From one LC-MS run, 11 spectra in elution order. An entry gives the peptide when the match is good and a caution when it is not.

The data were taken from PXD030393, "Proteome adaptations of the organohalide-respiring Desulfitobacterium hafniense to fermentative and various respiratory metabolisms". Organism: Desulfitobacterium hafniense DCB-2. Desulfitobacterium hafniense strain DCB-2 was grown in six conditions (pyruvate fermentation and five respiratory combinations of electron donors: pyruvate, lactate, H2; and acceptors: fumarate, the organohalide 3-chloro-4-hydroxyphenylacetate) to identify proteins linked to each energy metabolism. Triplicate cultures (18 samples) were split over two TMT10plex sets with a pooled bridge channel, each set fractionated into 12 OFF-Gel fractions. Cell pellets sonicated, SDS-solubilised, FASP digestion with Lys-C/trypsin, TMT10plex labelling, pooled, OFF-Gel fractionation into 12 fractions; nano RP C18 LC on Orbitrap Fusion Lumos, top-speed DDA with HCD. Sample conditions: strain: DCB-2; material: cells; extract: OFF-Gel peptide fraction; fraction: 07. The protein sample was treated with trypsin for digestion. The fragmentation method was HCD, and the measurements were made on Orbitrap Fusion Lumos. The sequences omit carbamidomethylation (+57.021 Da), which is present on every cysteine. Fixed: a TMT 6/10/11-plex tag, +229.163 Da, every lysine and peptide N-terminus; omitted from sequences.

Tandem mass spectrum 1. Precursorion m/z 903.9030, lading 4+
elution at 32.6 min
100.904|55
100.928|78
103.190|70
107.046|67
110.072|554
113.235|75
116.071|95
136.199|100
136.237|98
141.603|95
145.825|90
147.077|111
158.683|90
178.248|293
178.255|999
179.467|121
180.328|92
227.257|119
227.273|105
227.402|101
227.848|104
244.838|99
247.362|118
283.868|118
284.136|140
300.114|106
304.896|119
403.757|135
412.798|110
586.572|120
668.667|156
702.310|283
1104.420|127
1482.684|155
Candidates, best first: none found

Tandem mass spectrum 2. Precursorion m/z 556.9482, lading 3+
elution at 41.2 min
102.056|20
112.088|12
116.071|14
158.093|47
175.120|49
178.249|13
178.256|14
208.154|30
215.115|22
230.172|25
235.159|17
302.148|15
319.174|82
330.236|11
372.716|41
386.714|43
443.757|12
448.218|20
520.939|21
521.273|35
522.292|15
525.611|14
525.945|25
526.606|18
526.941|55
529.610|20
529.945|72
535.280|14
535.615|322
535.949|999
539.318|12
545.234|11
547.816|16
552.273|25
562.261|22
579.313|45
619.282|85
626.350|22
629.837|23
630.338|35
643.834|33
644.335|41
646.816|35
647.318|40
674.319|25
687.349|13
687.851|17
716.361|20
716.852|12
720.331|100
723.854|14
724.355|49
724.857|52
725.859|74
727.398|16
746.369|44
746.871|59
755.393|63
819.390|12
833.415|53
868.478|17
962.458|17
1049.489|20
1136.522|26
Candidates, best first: not identified

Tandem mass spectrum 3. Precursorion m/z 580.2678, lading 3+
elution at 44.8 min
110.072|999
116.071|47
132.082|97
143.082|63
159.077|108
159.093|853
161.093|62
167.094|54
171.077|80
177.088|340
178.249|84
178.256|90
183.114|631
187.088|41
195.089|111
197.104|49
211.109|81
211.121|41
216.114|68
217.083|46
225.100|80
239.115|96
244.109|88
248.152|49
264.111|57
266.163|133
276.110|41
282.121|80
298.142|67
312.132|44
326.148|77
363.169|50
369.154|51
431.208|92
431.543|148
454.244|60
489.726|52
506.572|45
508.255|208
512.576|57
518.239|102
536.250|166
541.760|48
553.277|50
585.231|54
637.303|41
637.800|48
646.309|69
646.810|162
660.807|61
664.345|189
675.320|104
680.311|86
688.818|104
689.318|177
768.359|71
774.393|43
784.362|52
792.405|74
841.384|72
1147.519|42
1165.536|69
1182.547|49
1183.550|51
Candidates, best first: unidentified

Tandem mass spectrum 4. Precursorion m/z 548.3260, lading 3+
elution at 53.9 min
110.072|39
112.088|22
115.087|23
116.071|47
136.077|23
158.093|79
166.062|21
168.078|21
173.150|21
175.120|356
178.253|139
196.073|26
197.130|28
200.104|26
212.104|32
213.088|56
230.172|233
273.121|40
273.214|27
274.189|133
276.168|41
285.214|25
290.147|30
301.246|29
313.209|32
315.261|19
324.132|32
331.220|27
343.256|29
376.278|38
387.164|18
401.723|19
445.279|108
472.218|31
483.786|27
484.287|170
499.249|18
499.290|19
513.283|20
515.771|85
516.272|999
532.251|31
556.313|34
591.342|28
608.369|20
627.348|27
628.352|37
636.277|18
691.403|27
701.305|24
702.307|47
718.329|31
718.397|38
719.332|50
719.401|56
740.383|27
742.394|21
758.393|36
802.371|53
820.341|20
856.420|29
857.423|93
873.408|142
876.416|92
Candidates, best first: unassigned

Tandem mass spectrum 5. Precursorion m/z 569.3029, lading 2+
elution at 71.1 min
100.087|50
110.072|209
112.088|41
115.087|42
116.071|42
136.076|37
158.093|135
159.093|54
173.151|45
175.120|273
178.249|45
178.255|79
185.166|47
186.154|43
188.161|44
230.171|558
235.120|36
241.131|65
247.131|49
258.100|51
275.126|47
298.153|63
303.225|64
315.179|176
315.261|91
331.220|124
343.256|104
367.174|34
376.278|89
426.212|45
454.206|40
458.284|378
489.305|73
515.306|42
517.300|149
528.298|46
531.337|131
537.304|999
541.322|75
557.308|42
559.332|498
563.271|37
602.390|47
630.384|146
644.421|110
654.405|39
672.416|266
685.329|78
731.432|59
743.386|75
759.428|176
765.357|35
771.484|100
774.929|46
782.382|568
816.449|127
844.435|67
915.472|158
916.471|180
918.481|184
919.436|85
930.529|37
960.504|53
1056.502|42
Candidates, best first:
1. TWLEGM[+15.9949]R (85%)
Mods: oxidation on M6 | Matched intensity: 42% | Bonds covered: 6 of 6 | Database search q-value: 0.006 | Species: Desulfitobacterium hafniense | Residues whose order the peaks leave open: none
Interpreted peaks:
| m/z | ion |
|---|---|
| 175.120 | y_1 |
| 331.220 | b_1 |
| 517.300 | b_2 |
| 630.384 | b_3 |
| 759.428 | b_4 |
| 816.449 | b_5 |
| 158.093 | y_1-NH3 |
| 315.179 | y_3-CH4SO |
| 557.308 | y_5-CH4SO |
| 743.386 | y_6-CH4SO |
| 303.225 | a_1 |
| 489.305 | a_2 |
| 602.390 | a_3 |
| 731.432 | a_4 |
| 537.304 | parent-CH4SO(2+) |
| 112.088 | immonium R-NH3 |
| 159.093 | immonium W |
| 230.171 | cleaved tag |

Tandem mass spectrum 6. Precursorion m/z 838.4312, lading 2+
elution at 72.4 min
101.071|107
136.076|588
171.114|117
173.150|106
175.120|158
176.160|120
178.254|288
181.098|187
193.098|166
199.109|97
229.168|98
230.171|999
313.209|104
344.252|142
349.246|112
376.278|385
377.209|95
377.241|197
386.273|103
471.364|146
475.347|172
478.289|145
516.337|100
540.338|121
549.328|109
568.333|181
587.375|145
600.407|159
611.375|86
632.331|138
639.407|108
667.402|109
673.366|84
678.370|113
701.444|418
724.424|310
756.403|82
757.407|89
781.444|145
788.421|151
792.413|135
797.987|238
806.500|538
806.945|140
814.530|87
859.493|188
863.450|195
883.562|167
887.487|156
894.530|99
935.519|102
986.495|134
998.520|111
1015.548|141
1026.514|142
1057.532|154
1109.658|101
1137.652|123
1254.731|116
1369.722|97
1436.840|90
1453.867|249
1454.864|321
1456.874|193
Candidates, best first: no peptide assigned

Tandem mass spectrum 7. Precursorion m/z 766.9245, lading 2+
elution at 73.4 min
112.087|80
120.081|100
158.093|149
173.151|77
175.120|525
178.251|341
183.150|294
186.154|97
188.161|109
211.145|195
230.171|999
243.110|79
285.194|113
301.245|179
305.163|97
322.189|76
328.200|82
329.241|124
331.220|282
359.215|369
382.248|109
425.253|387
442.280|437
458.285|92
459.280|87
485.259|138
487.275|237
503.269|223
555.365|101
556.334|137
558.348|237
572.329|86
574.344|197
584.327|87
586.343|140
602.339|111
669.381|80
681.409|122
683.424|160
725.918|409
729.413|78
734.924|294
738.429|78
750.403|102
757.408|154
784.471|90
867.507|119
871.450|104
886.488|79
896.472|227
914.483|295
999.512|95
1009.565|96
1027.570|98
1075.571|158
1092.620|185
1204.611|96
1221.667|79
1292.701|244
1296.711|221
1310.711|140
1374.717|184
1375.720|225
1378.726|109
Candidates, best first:
1. VENGQNQIVFR (90%)
Mods: only the fixed ones | Matched intensity: 28% | Bonds covered: 8 of 10 | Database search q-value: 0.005 | Species: Desulfitobacterium hafniense | Residues whose order the peaks leave open: G4-Q5, I8-V9
Interpreted peaks:
| m/z | ion |
|---|---|
| 175.120 | y_1 |
| 322.189 | y_2 |
| 1075.571 | y_9 |
| 1204.611 | y_10 |
| 329.241 | b_1 |
| 458.285 | b_2 |
| 572.329 | b_3 |
| 757.408 | b_5 |
| 871.450 | b_6 |
| 999.512 | b_7 |
| 158.093 | y_1-NH3 |
| 305.163 | y_2-NH3 |
| 301.245 | a_1 |
| 729.413 | a_5 |
| 112.087 | immonium R-NH3 |
| 120.081 | immonium F |
| 230.171 | cleaved tag |

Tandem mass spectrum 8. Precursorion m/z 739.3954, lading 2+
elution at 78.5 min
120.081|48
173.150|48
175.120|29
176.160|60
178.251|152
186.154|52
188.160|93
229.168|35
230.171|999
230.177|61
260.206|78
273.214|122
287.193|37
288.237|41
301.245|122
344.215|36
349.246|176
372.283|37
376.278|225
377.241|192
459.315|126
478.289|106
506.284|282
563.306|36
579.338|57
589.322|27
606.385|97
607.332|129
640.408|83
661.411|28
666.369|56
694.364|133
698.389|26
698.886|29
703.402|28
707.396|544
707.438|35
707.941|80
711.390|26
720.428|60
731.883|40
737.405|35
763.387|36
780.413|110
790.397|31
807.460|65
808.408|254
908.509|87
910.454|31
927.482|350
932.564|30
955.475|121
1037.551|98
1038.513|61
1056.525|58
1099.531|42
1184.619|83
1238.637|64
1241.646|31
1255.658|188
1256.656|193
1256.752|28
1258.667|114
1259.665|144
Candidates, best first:
1. FETSNFM[+15.9949]K (95%)
Mods: oxidation on M7 | Matched intensity: 64% | Bonds covered: 7 of 7 | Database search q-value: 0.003 | Species: Desulfitobacterium hafniense | Residues whose order the peaks leave open: none
Interpreted peaks:
| m/z | ion |
|---|---|
| 376.278 | y_1 |
| 377.241 | b_1 |
| 506.284 | b_2 |
| 607.332 | b_3 |
| 694.364 | b_4 |
| 808.408 | b_5 |
| 955.475 | b_6 |
| 459.315 | y_2-CH4SO |
| 606.385 | y_3-CH4SO |
| 720.428 | y_4-CH4SO |
| 807.460 | y_5-CH4SO |
| 908.509 | y_6-CH4SO |
| 1037.551 | y_7-CH4SO |
| 589.322 | b_3-H2O |
| 790.397 | b_5-H2O |
| 1038.513 | b_7-CH4SO |
| 349.246 | a_1 |
| 478.289 | a_2 |
| 579.338 | a_3 |
| 666.369 | a_4 |
| 780.413 | a_5 |
| 927.482 | a_6 |
| 707.396 | parent-CH4SO(2+) |
| 120.081 | immonium F |
| 230.171 | cleaved tag |

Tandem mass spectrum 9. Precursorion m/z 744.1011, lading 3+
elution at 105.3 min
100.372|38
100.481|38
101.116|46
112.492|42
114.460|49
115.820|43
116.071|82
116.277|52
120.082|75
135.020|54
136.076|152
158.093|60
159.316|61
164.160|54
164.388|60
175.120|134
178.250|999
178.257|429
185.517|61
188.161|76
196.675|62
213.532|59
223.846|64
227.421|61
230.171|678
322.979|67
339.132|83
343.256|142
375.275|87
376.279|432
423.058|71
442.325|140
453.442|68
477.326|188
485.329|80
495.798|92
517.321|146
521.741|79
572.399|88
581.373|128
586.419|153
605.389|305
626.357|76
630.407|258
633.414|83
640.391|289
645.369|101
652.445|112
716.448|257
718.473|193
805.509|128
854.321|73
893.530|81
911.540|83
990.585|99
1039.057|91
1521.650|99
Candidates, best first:
1. LVYISNATEVGTIYTK (99%)
Mods: only the fixed ones | Matched intensity: 37% | Bonds covered: 10 of 15 | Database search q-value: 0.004 | Species: Desulfitobacterium hafniense | Residues whose order the peaks leave open: N6-A7, T8-V10, G11-I13
Interpreted peaks:
| m/z | ion |
|---|---|
| 376.279 | y_1 |
| 477.326 | y_2 |
| 640.391 | y_3 |
| 911.540 | y_6 |
| 343.256 | b_1 |
| 442.325 | b_2 |
| 605.389 | b_3 |
| 718.473 | b_4 |
| 805.509 | b_5 |
| 990.585 | b_7 |
| 893.530 | y_6-H2O |
| 136.076 | immonium Y |
| 230.171 | cleaved tag |

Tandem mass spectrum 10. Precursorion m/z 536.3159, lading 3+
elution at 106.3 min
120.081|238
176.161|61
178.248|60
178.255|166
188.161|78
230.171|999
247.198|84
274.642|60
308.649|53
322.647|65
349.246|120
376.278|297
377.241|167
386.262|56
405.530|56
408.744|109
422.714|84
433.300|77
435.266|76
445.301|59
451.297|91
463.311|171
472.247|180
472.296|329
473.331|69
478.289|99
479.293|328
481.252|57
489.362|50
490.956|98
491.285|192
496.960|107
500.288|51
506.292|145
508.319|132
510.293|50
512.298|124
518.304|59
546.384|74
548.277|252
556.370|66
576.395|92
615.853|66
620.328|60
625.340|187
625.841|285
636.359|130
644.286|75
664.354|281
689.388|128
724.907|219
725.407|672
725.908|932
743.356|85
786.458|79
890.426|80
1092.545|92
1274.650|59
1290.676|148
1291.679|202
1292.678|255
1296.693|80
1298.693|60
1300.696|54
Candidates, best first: no peptide assigned

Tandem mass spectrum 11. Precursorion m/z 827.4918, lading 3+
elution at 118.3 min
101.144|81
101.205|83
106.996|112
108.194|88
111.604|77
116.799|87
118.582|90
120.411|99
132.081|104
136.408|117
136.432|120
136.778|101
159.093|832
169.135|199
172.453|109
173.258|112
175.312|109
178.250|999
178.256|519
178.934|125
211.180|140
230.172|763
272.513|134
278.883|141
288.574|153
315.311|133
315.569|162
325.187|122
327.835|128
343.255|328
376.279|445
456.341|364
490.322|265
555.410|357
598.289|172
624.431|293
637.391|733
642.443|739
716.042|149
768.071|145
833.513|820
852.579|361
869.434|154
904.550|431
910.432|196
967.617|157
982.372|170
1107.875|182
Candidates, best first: none found